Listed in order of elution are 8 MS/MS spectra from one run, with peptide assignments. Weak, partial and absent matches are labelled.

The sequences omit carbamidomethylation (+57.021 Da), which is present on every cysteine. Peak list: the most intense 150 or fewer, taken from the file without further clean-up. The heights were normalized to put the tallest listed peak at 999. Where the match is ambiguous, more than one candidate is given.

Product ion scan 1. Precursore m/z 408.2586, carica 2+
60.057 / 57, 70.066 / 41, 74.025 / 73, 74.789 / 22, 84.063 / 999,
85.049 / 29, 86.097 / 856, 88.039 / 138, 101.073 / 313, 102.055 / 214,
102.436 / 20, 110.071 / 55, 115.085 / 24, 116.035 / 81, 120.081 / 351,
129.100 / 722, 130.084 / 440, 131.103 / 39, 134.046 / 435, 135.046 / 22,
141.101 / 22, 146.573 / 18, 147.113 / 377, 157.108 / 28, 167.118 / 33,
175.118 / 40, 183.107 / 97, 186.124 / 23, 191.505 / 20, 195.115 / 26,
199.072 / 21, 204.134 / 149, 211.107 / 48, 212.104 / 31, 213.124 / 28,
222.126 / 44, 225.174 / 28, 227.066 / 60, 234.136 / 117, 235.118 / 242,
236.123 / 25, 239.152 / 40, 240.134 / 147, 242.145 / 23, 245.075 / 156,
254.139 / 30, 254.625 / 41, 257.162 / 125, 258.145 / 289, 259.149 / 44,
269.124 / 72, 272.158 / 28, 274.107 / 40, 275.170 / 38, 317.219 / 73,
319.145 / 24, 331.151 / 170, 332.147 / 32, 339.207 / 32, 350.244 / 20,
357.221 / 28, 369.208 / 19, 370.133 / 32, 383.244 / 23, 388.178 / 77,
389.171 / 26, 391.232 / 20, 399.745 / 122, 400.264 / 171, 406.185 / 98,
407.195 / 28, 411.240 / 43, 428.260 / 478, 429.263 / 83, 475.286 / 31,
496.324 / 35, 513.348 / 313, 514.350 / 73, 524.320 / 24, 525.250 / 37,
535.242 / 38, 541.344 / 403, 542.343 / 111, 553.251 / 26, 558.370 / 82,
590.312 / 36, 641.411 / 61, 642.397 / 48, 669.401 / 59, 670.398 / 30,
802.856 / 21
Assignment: RLSALQK 30%
Peak annotations: 86.10 = immonium L/I, 129.10 = y1-H2O, 130.08 = y1-NH3, 147.11 = y1, 257.16 = y2-H2O, 258.15 = y2-NH3, 259.15 = y2-NH3 13C, 272.16 = LSA internal, 275.17 = y2, 357.22 = b3, 399.75 = precursor-NH3^2, 400.26 = a4, 428.26 = b4, 429.26 = b4 13C, 513.35 = a5, 514.35 = a5 13C, 524.32 = b5-NH3, 541.34 = b5, 542.34 = b5 13C, 669.40 = b6, 670.40 = b6 13C

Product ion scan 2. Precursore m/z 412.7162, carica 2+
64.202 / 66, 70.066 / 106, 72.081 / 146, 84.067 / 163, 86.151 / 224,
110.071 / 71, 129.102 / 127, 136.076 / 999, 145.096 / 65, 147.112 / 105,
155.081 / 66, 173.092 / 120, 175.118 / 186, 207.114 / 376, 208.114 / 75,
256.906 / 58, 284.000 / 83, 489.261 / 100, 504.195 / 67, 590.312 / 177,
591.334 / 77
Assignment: none found

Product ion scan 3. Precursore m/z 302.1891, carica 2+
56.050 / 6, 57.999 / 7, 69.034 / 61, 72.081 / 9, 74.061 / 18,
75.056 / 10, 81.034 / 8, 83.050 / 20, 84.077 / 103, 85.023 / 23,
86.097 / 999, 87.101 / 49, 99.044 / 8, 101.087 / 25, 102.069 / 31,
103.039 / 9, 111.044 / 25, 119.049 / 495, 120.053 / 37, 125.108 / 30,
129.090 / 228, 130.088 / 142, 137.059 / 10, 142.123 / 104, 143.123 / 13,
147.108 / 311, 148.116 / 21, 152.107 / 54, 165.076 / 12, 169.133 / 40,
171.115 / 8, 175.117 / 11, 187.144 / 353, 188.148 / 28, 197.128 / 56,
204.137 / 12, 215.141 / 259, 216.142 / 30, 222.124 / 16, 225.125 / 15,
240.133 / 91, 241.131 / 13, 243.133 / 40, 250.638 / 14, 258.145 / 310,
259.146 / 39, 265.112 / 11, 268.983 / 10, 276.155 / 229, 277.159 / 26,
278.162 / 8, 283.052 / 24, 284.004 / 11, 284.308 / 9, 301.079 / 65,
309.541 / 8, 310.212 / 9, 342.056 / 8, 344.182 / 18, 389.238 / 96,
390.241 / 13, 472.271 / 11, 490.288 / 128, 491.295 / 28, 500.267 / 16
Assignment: not identified

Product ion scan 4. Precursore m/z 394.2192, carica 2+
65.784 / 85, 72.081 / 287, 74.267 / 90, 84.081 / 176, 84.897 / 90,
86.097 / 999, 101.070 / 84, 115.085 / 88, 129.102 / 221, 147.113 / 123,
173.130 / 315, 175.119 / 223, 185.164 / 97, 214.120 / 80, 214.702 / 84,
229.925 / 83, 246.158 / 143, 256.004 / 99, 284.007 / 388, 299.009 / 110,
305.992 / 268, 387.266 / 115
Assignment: not identified

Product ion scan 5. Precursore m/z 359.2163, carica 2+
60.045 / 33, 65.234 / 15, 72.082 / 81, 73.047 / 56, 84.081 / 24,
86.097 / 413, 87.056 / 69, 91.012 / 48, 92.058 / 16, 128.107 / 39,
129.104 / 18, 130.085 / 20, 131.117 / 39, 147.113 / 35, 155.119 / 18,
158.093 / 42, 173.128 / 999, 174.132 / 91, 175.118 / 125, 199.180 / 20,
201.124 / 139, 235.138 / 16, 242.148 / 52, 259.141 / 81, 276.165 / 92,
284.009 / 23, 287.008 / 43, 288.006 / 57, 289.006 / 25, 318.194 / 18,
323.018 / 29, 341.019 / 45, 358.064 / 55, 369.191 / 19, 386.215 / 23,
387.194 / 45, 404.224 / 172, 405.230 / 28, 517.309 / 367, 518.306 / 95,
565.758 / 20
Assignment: unidentified

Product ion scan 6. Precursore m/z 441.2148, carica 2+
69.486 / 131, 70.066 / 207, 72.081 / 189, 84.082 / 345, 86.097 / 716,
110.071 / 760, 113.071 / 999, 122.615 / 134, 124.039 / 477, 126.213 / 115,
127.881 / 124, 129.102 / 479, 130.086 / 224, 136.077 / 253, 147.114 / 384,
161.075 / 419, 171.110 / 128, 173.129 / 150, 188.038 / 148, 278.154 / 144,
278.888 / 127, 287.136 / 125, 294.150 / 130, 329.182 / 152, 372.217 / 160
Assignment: KCVEAM[+15.9949]K 40%
Peak annotations: 72.08 = immonium V, 84.08 = immonium K-NH3, 129.10 = y1-H2O, 130.09 = y1-NH3, 147.11 = y1, 294.15 = y2

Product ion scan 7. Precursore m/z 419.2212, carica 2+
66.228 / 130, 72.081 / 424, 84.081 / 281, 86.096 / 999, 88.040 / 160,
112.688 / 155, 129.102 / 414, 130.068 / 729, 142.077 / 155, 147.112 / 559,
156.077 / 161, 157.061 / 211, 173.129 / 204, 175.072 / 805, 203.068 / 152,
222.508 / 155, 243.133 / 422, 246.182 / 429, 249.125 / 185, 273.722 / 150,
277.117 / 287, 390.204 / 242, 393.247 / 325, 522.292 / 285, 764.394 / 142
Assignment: DSIEFVK 90%
Bond coverage: 5 of 6
From protein: 4-hydroxy-tetrahydrodipicolinate synthase (dapA, Q04KR9)
Peak annotations: 72.08 = immonium V, 84.08 = immonium K-NH3, 86.10 = immonium L/I, 88.04 = a1, 129.10 = y1-H2O, 147.11 = y1, 175.07 = a2, 203.07 = b2, 243.13 = IE internal, 246.18 = y2, 249.13 = EF-CO internal, 277.12 = EF internal, 390.20 = IEF internal, 393.25 = y3, 522.29 = y4

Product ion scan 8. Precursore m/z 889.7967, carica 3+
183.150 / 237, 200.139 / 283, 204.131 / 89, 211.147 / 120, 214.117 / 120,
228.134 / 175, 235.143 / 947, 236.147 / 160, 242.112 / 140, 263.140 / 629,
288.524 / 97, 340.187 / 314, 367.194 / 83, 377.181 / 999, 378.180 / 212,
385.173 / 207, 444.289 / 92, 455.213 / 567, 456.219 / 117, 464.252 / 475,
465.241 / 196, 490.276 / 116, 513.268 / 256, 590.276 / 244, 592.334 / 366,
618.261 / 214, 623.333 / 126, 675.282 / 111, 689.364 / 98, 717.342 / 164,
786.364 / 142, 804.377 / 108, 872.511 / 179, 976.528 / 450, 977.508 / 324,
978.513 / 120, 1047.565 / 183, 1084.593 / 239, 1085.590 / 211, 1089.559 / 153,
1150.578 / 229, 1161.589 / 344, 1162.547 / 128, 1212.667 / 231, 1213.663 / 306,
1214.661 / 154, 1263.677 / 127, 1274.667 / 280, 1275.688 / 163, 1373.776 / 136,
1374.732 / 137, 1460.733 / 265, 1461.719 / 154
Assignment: none found

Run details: The study's record names Streptococcus pneumoniae TIGR4 and Streptococcus pneumoniae D39. Filtered lysates separated on Superdex 75 SEC; fractions 4-5 concentrated (10 kDa cutoff), run on 12% SDS-PAGE, Coomassie-stained bands excised and trypsin-digested; LC-MS/MS on Q Exactive HF. Enzyme: trypsin. Instrument for these spectra: Q Exactive HF.